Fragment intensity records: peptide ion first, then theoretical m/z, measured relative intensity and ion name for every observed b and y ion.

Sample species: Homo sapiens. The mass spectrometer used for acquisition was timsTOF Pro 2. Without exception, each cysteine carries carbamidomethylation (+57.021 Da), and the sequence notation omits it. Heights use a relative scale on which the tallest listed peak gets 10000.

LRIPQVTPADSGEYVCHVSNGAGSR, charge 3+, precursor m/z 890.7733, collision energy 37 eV
270.192;1342 b2, 390.210;1342 y4, 648.306;5122 y7,
653.802;8413 y12++, 747.374;6587 y8, 764.394;2439 b14++,
808.504;1708 b7, 847.863;10000 y16++, 884.433;3416 y9,
1012.007;1219 b18++, 1044.464;1219 y10, 1055.523;5122 b19++,
1091.621;2561 b10, 1143.532;2805 y11, 1235.674;5610 b12,
1248.600;1219 b24++

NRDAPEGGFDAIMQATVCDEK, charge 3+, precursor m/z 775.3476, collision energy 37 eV
276.155;5234 y2, 391.182;4302 y3, 399.180;6396 b8++,
457.215;1395 b4, 472.715;3489 b9++, 530.228;3838 b10++,
541.236;2673 y9++, 551.213;6396 y4, 565.747;4187 b11++,
622.289;3257 b12++, 650.281;5347 y5, 683.311;2791 b6,
740.332;1279 b7, 751.329;1279 y6, 797.354;1163 b8,
822.366;5117 y7, 934.414;3489 y17++, 950.425;4651 y8,
1059.449;10000 b10, 1081.465;5933 y9, 1089.465;7676 b20++,
1130.486;5698 b11, 1243.570;1163 b12, 1265.586;2325 y11,
1374.611;2441 b13, 1380.613;3721 y12

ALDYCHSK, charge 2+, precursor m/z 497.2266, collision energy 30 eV
371.204;7939 y3, 531.234;8970 y4, 694.298;5737 y5,
760.308;10000 b6, 809.325;9854 y6, 922.409;8237 y7

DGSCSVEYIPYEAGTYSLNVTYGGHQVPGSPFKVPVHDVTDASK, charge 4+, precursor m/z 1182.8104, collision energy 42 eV
606.219;9800 b6, 735.261;10000 b7, 770.412;7798 y14++,
898.325;2000 b8, 1011.409;5000 b9, 1068.532;7202 y10,
1262.135;2000 y24++, 1468.749;2000 y28++, 1474.656;5200 b27++